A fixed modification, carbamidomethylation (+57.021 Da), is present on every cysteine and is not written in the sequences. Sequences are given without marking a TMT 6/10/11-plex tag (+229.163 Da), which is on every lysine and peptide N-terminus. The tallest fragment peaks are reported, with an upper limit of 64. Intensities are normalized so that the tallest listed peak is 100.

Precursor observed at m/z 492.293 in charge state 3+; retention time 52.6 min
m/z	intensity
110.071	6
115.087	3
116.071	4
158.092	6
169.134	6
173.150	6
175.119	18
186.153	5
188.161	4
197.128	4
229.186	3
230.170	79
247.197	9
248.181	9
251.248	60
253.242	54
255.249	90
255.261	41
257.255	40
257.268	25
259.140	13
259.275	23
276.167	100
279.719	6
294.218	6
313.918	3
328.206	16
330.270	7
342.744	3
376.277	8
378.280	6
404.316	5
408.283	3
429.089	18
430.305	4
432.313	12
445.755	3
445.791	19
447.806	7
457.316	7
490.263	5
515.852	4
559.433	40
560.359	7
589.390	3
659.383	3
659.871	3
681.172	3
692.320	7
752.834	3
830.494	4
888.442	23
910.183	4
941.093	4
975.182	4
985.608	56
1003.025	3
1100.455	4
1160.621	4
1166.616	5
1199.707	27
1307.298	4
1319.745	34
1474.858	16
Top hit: KPVSDVDTR
Probability: 0.99
Chemical formula: C58[13C]8H113N15[15N]2O20
Calculated monoisotopic mass: 1473.8557 Da
Bond coverage: 6 of 8
Residues whose order the peaks leave open: S4-D5, V6-D7
Assigned peaks:
110.071	6	?
115.087	3	?
116.071	4	?
158.092	6	y1-NH3
169.134	6	?
173.150	6	?
175.119	18	y1
186.153	5	?
188.161	4	?
197.128	4	?
229.186	3	?
230.170	79	whole tag
247.197	9	?
248.181	9	?
251.248	60	?
253.242	54	?
255.249	90	?
255.261	41	?
257.255	40	?
257.268	25	?
259.140	13	y2-NH3
259.275	23	?
276.167	100	y2
279.719	6	?
294.218	6	b1 2+
313.918	3	?
328.206	16	?
330.270	7	?
342.744	3	b2 2+
376.277	8	?
378.280	6	?
404.316	5	?
408.283	3	?
429.089	18	?
430.305	4	?
432.313	12	?
445.755	3	?
445.791	19	?
447.806	7	?
457.316	7	?
490.263	5	y4
515.852	4	?
559.433	40	a1
560.359	7	?
589.390	3	?
659.383	3	?
659.871	3	?
681.172	3	?
692.320	7	y6
752.834	3	?
830.494	4	?
888.442	23	y8
910.183	4	?
941.093	4	?
975.182	4	?
985.608	56	b5
1003.025	3	?
1100.455	4	?
1160.621	4	?
1166.616	5	?
1199.707	27	b7
1307.298	4	?
1319.745	34	?
1474.858	16	prec

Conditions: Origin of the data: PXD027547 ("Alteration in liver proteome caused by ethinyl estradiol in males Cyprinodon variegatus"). Species sampled: Cyprinodon variegatus. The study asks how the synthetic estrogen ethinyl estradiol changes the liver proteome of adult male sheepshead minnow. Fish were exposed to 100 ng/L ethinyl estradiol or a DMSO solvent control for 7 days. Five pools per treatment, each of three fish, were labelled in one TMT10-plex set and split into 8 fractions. Experimental condition: run type: fraction series; material: liver; sex: male; TMT mix: 5 ethinyl estradiol 100 ng/L pools and 5 solvent control (DMSO) pools; time: 7 days exposure. Proteolytic enzyme: trypsin. Instrument = LTQ Orbitrap Elite.